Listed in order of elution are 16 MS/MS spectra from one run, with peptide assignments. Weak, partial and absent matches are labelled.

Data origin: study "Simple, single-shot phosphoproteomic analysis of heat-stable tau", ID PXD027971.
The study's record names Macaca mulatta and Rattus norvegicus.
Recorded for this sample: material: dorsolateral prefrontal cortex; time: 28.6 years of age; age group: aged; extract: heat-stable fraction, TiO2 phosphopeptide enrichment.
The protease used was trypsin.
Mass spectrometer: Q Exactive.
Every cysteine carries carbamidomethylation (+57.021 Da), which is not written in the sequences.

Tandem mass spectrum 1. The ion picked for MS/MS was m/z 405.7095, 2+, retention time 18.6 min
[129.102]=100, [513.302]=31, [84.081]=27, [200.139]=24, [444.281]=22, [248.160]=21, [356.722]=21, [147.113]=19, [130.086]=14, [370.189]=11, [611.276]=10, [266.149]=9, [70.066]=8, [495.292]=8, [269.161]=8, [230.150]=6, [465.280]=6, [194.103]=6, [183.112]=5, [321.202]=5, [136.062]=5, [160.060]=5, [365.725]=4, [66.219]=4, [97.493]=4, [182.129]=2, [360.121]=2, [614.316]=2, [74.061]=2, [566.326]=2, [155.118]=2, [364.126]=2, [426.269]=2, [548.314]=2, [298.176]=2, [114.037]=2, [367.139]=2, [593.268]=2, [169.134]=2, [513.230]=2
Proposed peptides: {"AKS(+79.97)PVTK": "probable, 90%"}
PTMs: phosphorylation on S3 | Stretches of unproven order: P4-V5
Peak assignments:
[129.102]=100 (y1-H2O), [513.302]=31 (y5-H3PO4), [84.081]=27 (imm(K-NH3)), [200.139]=24 (b2), [444.281]=22 (y4), [248.160]=21 (y2), [356.722]=21 (p-H3PO4^2), [147.113]=19 (y1), [130.086]=14 (y1-NH3), [370.189]=11 (y6^2), [611.276]=10 (y5), [266.149]=9 (?), [70.066]=8 (imm(P)), [495.292]=8 (?), [269.161]=8 (b3-H3PO4), [230.150]=6 (y2-H2O), [465.280]=6 (b5-H3PO4), [194.103]=6 (?), [183.112]=5 (b2-NH3), [321.202]=5 (y6-H3PO4^2), [136.062]=5 (?), [160.060]=5 (?), [365.725]=4 (?), [66.219]=4 (?), [97.493]=4 (?), [182.129]=2 (b2-H2O), [360.121]=2 (?), [614.316]=2 (?), [74.061]=2 (imm(T)), [566.326]=2 (b6-H3PO4), [155.118]=2 (?), [364.126]=2 (internal-S(+79.97)PV), [426.269]=2 (y4-H2O), [548.314]=2 (?), [298.176]=2 (internal-PVT), [114.037]=2 (?), [367.139]=2 (b3), [593.268]=2 (y5-H2O), [169.134]=2 (?), [513.230]=2 (?)

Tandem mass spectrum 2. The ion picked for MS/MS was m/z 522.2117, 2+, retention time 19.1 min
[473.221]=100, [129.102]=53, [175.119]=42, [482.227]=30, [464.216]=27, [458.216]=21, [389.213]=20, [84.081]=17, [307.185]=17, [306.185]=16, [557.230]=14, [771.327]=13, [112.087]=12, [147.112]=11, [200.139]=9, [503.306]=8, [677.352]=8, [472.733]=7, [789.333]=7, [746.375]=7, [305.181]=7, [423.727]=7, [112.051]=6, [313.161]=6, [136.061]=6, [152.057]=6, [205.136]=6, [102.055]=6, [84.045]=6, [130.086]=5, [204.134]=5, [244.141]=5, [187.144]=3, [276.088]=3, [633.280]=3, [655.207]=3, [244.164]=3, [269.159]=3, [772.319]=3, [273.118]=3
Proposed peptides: {"RSS(+79.97)EDVDR": "probable, 90%", "RS(+79.97)SEDVDR": "outside chance, 5%"}
The fragments leave the site open.
PTMs: phosphorylation on S3 | Stretches of unproven order: R1-S2, E4-D5, V6-D7
Peak assignments (top candidate):
[473.221]=100 (p-H3PO4^2), [129.102]=53 (?), [175.119]=42 (y1), [482.227]=30 (?), [464.216]=27 (?), [458.216]=21 (?), [389.213]=20 (y3), [84.081]=17 (?), [307.185]=17 (?), [306.185]=16 (?), [557.230]=14 (b5-H3PO4), [771.327]=13 (b7-H3PO4), [112.087]=12 (imm(R-NH3)), [147.112]=11 (?), [200.139]=9 (?), [503.306]=8 (?), [677.352]=8 (?), [472.733]=7 (?), [789.333]=7 (y7-H3PO4), [746.375]=7 (?), [305.181]=7 (?), [423.727]=7 (?), [112.051]=6 (?), [313.161]=6 (b3-H3PO4), [136.061]=6 (?), [152.057]=6 (?), [205.136]=6 (?), [102.055]=6 (imm(E)), [84.045]=6 (imm(E-H2O)), [130.086]=5 (?), [204.134]=5 (?), [244.141]=5 (b2), [187.144]=3 (?), [276.088]=3 (?), [633.280]=3 (y5), [655.207]=3 (b5), [244.164]=3 (?), [269.159]=3 (?), [772.319]=3 (?), [273.118]=3 (y2-NH3)

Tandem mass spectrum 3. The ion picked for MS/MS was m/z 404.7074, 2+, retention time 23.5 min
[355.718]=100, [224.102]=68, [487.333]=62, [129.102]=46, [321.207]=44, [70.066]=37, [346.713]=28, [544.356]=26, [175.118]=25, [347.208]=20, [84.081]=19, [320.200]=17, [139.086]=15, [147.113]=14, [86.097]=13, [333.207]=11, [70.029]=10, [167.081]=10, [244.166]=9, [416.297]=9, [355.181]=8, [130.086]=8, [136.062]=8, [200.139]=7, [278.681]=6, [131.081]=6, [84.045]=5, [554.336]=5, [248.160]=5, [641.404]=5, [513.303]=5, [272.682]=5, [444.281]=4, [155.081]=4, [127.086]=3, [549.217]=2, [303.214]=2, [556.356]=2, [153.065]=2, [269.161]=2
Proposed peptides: {"S(+79.97)PGAIKR": "secure, 99%"}
PTMs: phosphorylation on S1 | Stretches of unproven order: none
Peak assignments:
[355.718]=100 (p-H3PO4^2), [224.102]=68 (b3-H3PO4), [487.333]=62 (y4), [129.102]=46 (?), [321.207]=44 (y6^2), [70.066]=37 (imm(P)), [346.713]=28 (?), [544.356]=26 (y5), [175.118]=25 (y1), [347.208]=20 (?), [84.081]=19 (imm(K-NH3)), [320.200]=17 (?), [139.086]=15 (?), [147.113]=14 (?), [86.097]=13 (imm(L/I)), [333.207]=11 (?), [70.029]=10 (?), [167.081]=10 (b2-H3PO4), [244.166]=9 (?), [416.297]=9 (y3), [355.181]=8 (?), [130.086]=8 (?), [136.062]=8 (?), [200.139]=7 (?), [278.681]=6 (?), [131.081]=6 (?), [84.045]=5 (?), [554.336]=5 (?), [248.160]=5 (?), [641.404]=5 (y6), [513.303]=5 (?), [272.682]=5 (y5^2), [444.281]=4 (?), [155.081]=4 (internal-PG), [127.086]=3 (internal-PG-CO), [549.217]=2 (?), [303.214]=2 (y2), [556.356]=2 (?), [153.065]=2 (?), [269.161]=2 (?)

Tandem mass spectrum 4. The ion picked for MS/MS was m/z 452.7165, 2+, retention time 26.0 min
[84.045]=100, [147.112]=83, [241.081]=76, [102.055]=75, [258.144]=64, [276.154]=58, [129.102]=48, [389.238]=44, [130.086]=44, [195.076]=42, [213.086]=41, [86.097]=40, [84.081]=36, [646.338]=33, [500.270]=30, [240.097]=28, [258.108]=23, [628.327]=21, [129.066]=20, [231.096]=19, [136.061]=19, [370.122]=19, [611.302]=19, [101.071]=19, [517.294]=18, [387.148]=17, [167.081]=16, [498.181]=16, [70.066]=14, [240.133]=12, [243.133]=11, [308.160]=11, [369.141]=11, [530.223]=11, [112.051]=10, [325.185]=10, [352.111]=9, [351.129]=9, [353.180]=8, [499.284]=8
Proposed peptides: {"EEEQIEK": "probable, 95%"}
PTMs: none | Stretches of unproven order: none
Peak assignments:
[84.045]=100 (imm(E-H2O)), [147.112]=83 (y1), [241.081]=76 (b2-H2O), [102.055]=75 (a1), [258.144]=64 (y2-H2O), [276.154]=58 (y2), [129.102]=48 (y1-H2O), [389.238]=44 (y3), [130.086]=44 (y1-NH3), [195.076]=42 (?), [213.086]=41 (?), [86.097]=40 (imm(L/I)), [84.081]=36 (imm(K-NH3)), [646.338]=33 (y5), [500.270]=30 (y4-NH3), [240.097]=28 (internal-EQ-H2O), [258.108]=23 (internal-EQ), [628.327]=21 (y5-H2O), [129.066]=20 (?), [231.096]=19 (a2), [136.061]=19 (?), [370.122]=19 (b3-H2O), [611.302]=19 (?), [101.071]=19 (imm(Q)), [517.294]=18 (y4), [387.148]=17 (internal-EEQ), [167.081]=16 (?), [498.181]=16 (b4-H2O), [70.066]=14 (?), [240.133]=12 (?), [243.133]=11 (internal-IE), [308.160]=11 (?), [369.141]=11 (internal-EEQ-H2O), [530.223]=11 (?), [112.051]=10 (?), [325.185]=10 (?), [352.111]=9 (?), [351.129]=9 (?), [353.180]=8 (?), [499.284]=8 (y4-H2O)

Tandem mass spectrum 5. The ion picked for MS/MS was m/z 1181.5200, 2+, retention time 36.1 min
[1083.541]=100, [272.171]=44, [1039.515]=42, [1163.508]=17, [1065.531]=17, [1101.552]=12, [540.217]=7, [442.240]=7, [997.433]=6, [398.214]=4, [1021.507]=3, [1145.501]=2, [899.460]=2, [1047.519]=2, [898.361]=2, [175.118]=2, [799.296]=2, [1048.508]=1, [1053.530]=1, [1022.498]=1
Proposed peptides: unassigned

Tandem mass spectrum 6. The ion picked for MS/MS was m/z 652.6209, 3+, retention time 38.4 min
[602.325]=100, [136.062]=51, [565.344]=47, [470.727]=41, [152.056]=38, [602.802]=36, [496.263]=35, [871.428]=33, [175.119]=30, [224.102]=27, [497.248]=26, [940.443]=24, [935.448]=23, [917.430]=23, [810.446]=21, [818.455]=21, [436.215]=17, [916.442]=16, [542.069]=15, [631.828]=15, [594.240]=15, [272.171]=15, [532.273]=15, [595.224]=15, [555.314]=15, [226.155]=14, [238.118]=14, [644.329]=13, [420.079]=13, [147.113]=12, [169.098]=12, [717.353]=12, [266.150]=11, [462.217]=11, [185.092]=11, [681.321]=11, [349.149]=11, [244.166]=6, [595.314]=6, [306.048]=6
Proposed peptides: unidentified

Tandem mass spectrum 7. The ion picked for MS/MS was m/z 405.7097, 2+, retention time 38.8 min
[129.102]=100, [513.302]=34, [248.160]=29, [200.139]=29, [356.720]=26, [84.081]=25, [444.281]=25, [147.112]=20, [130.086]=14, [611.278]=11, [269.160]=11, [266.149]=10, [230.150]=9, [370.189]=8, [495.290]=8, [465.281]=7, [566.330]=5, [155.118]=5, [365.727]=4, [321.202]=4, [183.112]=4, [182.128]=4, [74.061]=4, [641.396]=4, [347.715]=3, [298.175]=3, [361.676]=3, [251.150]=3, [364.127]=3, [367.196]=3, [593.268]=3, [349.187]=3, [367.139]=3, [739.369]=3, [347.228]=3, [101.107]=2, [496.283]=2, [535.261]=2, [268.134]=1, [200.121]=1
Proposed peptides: {"AKS(+79.97)PVTK": "secure, 98%"}
PTMs: phosphorylation on S3 | Stretches of unproven order: none
Peak assignments:
[129.102]=100 (y1-H2O), [513.302]=34 (y5-H3PO4), [248.160]=29 (y2), [200.139]=29 (b2), [356.720]=26 (p-H3PO4^2), [84.081]=25 (imm(K-NH3)), [444.281]=25 (y4), [147.112]=20 (y1), [130.086]=14 (y1-NH3), [611.278]=11 (y5), [269.160]=11 (b3-H3PO4), [266.149]=10 (?), [230.150]=9 (y2-H2O), [370.189]=8 (y6^2), [495.290]=8 (?), [465.281]=7 (b5-H3PO4), [566.330]=5 (b6-H3PO4), [155.118]=5 (?), [365.727]=4 (?), [321.202]=4 (y6-H3PO4^2), [183.112]=4 (b2-NH3), [182.128]=4 (b2-H2O), [74.061]=4 (imm(T)), [641.396]=4 (y6-H3PO4), [347.715]=3 (?), [298.175]=3 (internal-PVT), [361.676]=3 (y6-NH3^2), [251.150]=3 (?), [364.127]=3 (internal-S(+79.97)PV), [367.196]=3 (?), [593.268]=3 (y5-H2O), [349.187]=3 (?), [367.139]=3 (b3), [739.369]=3 (y6), [347.228]=3 (y3), [101.107]=2 (imm(K)), [496.283]=2 (?), [535.261]=2 (?), [268.134]=1 (?), [200.121]=1 (?)

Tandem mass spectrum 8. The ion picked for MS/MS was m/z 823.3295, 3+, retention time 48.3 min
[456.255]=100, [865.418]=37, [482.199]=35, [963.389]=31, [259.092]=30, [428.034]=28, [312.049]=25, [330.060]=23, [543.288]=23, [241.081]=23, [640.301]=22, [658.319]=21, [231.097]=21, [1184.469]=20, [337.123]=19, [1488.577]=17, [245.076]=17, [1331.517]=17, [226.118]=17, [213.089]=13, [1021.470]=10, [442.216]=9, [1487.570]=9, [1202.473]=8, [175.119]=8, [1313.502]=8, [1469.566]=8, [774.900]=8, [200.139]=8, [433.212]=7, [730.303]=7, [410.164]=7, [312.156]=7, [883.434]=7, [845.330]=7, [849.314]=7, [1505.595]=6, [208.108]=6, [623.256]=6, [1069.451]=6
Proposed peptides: {"EEVDEDRDVDESSPQDS(+79.97)PPSR": "probable, 90%"}
PTMs: phosphorylation on S17 | Stretches of unproven order: V3-D10, P14-D16, P18-S20
Peak assignments:
[456.255]=100 (y4), [865.418]=37 (y8-H3PO4), [482.199]=35 (y8^2), [963.389]=31 (y8), [259.092]=30 (b2), [428.034]=28 (?), [312.049]=25 (?), [330.060]=23 (?), [543.288]=23 (?), [241.081]=23 (b2-H2O), [640.301]=22 (y6-H3PO4), [658.319]=21 (?), [231.097]=21 (a2), [1184.469]=20 (b10-H2O), [337.123]=19 (?), [1488.577]=17 (b13-NH3), [245.076]=17 (internal-DE), [1331.517]=17 (b11), [226.118]=17 (internal-PQ), [213.089]=13 (?), [1021.470]=10 (?), [442.216]=9 (?), [1487.570]=9 (b13-H2O), [1202.473]=8 (b10), [175.119]=8 (y1), [1313.502]=8 (b11-H2O), [1469.566]=8 (?), [774.900]=8 (?), [200.139]=8 (?), [433.212]=7 (y8-H3PO4^2), [730.303]=7 (?), [410.164]=7 (?), [312.156]=7 (?), [883.434]=7 (?), [845.330]=7 (?), [849.314]=7 (y7-NH3), [1505.595]=6 (b13), [208.108]=6 (?), [623.256]=6 (y5), [1069.451]=6 (b9-H2O)

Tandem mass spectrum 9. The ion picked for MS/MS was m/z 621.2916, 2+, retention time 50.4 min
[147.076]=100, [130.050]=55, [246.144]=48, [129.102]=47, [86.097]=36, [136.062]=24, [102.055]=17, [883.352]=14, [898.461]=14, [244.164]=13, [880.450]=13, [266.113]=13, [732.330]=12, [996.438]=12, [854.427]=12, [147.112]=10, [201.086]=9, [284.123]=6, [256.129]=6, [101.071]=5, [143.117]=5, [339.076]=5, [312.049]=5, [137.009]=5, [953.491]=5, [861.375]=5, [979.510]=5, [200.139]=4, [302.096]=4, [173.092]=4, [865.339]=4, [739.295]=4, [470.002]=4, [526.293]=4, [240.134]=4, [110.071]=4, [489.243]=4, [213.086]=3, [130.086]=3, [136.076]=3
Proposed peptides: {"KQTS(+79.97)VDSGIVQ": "favoured, 65%", "KQT(+79.97)SVDSGIVQ": "outside chance, 30%"}
The fragments leave the site open.
Peak assignments (top candidate):
[147.076]=100 (y1), [130.050]=55 (y1-NH3), [246.144]=48 (y2), [129.102]=47 (?), [86.097]=36 (imm(L/I)), [136.062]=24 (?), [102.055]=17 (?), [883.352]=14 (b8), [898.461]=14 (b9-H3PO4), [244.164]=13 (?), [880.450]=13 (?), [266.113]=13 (?), [732.330]=12 (?), [996.438]=12 (b9), [854.427]=12 (?), [147.112]=10 (?), [201.086]=9 (?), [284.123]=6 (?), [256.129]=6 (?), [101.071]=5 (imm(Q)), [143.117]=5 (?), [339.076]=5 (?), [312.049]=5 (?), [137.009]=5 (?), [953.491]=5 (?), [861.375]=5 (?), [979.510]=5 (?), [200.139]=4 (?), [302.096]=4 (?), [173.092]=4 (?), [865.339]=4 (b8-H2O), [739.295]=4 (b6), [470.002]=4 (?), [526.293]=4 (b5-H3PO4), [240.134]=4 (b2-NH3), [110.071]=4 (?), [489.243]=4 (?), [213.086]=3 (?), [130.086]=3 (?), [136.076]=3 (?)

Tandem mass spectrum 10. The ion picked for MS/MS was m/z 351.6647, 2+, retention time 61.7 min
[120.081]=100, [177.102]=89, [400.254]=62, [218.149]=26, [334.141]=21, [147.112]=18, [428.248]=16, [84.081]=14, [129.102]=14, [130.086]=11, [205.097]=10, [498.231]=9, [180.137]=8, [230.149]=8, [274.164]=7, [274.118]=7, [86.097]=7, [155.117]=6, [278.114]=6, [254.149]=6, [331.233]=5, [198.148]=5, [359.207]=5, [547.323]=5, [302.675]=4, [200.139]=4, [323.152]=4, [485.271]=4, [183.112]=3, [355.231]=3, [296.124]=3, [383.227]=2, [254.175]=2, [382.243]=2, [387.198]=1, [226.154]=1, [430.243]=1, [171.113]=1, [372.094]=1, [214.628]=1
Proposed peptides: unknown

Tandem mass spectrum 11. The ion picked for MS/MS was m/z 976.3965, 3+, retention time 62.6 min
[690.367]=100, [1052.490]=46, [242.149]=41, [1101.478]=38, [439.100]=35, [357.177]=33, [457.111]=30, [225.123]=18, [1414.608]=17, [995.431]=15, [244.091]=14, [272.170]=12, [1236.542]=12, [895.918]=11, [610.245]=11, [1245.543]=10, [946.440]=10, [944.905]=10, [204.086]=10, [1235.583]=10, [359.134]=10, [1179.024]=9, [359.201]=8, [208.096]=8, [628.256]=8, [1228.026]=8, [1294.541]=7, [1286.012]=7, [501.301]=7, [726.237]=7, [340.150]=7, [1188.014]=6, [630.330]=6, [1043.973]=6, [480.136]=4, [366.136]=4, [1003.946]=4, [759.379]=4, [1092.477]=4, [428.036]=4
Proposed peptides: {"LQDS(+79.97)SDPDTGSEEEGSSRLS(+79.97)PPHSPR": "outside chance, 35%", "LQDSS(+79.97)DPDTGSEEEGSSRLS(+79.97)PPHSPR": "outside chance, 25%", "LQDS(+79.97)SDPDTGSEEEGS(+79.97)SRLSPPHSPR": "outside chance, 10%", "LQDS(+79.97)SDPDTGSEEEGSS(+79.97)RLSPPHSPR": "outside chance, 10%", "something else": "outside chance, 20%"}
The fragments leave the site open.
Peak assignments (top candidate):
[690.367]=100 (y6), [1052.490]=46 (y20-H3PO4^2), [242.149]=41 (b2), [1101.478]=38 (y20^2), [439.100]=35 (?), [357.177]=33 (b3), [457.111]=30 (?), [225.123]=18 (b2-NH3), [1414.608]=17 (?), [995.431]=15 (y18^2), [244.091]=14 (internal-QD), [272.170]=12 (y2), [1236.542]=12 (?), [895.918]=11 (y17-H3PO4^2), [610.245]=11 (?), [1245.543]=10 (?), [946.440]=10 (y18-H3PO4^2), [944.905]=10 (y17^2), [204.086]=10 (?), [1235.583]=10 (?), [359.134]=10 (?), [1179.024]=9 (?), [359.201]=8 (y3), [208.096]=8 (?), [628.256]=8 (b6-H3PO4), [1228.026]=8 (?), [1294.541]=7 (y24-H3PO4^2), [1286.012]=7 (y23^2), [501.301]=7 (?), [726.237]=7 (b6), [340.150]=7 (b3-NH3), [1188.014]=6 (?), [630.330]=6 (y12-H3PO4^2), [1043.973]=6 (?), [480.136]=4 (?), [366.136]=4 (?), [1003.946]=4 (y19-H3PO4^2), [759.379]=4 (y7-H3PO4), [1092.477]=4 (y20-H2O^2), [428.036]=4 (?)

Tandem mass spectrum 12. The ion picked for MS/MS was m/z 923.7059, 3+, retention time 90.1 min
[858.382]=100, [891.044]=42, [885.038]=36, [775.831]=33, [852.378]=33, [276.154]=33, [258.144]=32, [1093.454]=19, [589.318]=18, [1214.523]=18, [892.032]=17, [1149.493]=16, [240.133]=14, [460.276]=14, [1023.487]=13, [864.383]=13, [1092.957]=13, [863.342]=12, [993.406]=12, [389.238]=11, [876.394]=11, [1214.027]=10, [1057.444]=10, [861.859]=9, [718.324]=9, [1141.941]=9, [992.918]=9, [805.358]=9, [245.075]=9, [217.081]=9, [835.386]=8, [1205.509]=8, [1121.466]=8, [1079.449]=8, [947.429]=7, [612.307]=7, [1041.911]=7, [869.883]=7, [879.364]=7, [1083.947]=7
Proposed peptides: none found

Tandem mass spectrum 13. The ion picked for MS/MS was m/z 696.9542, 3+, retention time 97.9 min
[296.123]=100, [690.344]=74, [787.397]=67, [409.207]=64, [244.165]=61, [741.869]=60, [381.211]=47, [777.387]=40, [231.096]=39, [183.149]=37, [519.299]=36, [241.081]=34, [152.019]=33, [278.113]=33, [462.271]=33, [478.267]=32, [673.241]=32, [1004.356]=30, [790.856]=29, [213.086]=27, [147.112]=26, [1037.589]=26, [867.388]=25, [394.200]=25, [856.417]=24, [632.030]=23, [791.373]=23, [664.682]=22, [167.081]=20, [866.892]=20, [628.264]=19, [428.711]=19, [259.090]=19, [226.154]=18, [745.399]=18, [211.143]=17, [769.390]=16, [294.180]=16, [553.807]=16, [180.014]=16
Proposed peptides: unidentified

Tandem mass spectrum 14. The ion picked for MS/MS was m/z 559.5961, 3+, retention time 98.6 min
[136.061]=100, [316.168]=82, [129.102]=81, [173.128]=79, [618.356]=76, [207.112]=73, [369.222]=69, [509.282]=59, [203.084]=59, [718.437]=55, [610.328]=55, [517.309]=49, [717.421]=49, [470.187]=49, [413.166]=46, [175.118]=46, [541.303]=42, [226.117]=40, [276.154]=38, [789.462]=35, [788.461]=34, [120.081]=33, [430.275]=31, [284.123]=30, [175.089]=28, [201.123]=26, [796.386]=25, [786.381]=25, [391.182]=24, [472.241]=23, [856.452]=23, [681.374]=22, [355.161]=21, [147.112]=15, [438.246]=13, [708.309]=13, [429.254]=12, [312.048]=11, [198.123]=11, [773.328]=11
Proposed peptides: {"MALLPQEDATAS(+79.97)PPR": "secure, 99%"}
PTMs: phosphorylation on S12 | Stretches of unproven order: M1-A2, P5-A9, T10-S12
Peak assignments:
[136.061]=100 (?), [316.168]=82 (b3), [129.102]=81 (?), [173.128]=79 (?), [618.356]=76 (?), [207.112]=73 (?), [369.222]=69 (y3), [509.282]=59 (y5-H3PO4), [203.084]=59 (b2), [718.437]=55 (?), [610.328]=55 (y6-H3PO4), [517.309]=49 (?), [717.421]=49 (?), [470.187]=49 (internal-PQED), [413.166]=46 (?), [175.118]=46 (y1), [541.303]=42 (?), [226.117]=40 (?), [276.154]=38 (?), [789.462]=35 (?), [788.461]=34 (?), [120.081]=33 (?), [430.275]=31 (?), [284.123]=30 (?), [175.089]=28 (a2), [201.123]=26 (?), [796.386]=25 (y8-H3PO4), [786.381]=25 (?), [391.182]=24 (?), [472.241]=23 (?), [856.452]=23 (?), [681.374]=22 (y7-H3PO4), [355.161]=21 (internal-PQE), [147.112]=15 (?), [438.246]=13 (y4-H3PO4), [708.309]=13 (y6), [429.254]=12 (b4), [312.048]=11 (?), [198.123]=11 (?), [773.328]=11 (?)
Looks chimeric with: TVEEAENIAVTSGVVR (3+), giving b2 201.123, y4 430.275, y5 517.309, y6 618.356, y7 717.421, b7 773.328, y8 788.461

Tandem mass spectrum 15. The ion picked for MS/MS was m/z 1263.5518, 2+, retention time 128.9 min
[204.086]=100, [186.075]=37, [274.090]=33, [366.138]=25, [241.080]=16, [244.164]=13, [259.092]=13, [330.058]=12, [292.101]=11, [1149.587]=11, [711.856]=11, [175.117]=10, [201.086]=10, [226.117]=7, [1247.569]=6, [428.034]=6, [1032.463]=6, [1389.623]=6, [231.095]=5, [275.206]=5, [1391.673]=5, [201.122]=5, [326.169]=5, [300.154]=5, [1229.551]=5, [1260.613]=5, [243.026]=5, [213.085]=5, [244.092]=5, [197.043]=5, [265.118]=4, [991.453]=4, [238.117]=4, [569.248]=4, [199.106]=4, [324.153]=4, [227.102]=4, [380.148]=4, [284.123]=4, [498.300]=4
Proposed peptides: no confident match

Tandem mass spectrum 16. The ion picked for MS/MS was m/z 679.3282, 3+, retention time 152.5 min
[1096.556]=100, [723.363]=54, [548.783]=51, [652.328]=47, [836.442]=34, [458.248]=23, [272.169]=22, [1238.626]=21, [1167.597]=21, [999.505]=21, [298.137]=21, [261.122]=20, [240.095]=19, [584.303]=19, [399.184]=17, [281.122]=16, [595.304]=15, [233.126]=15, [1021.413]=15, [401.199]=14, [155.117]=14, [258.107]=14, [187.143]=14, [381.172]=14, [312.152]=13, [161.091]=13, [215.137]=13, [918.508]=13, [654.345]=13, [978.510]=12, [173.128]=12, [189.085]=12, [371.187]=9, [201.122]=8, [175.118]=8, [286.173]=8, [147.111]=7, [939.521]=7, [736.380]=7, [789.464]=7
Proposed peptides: {"TSS(+79.97)LDTLAAPYLAGHWPR": "favoured, 80%", "TSSLDT(+79.97)LAAPYLAGHWPR": "outside chance, 10%", "TS(+79.97)SLDTLAAPYLAGHWPR": "outside chance, 5%"}
The fragments leave the site open.
Peak assignments (top candidate):
[1096.556]=100 (y9), [723.363]=54 (y6), [548.783]=51 (y9^2), [652.328]=47 (y5), [836.442]=34 (y7), [458.248]=23 (y3), [272.169]=22 (y2), [1238.626]=21 (y11), [1167.597]=21 (y10), [999.505]=21 (y8), [298.137]=21 (?), [261.122]=20 (internal-PY), [240.095]=19 (?), [584.303]=19 (y10^2), [399.184]=17 (?), [281.122]=16 (?), [595.304]=15 (y4), [233.126]=15 (internal-PY-CO), [1021.413]=15 (?), [401.199]=14 (internal-DTLA), [155.117]=14 (?), [258.107]=14 (b3-H3PO4), [187.143]=14 (internal-TL-CO), [381.172]=14 (?), [312.152]=13 (?), [161.091]=13 (a2), [215.137]=13 (internal-TL), [918.508]=13 (?), [654.345]=13 (?), [978.510]=12 (?), [173.128]=12 (?), [189.085]=12 (b2), [371.187]=9 (b4-H3PO4), [201.122]=8 (?), [175.118]=8 (y1), [286.173]=8 (internal-TLA), [147.111]=7 (?), [939.521]=7 (?), [736.380]=7 (?), [789.464]=7 (?)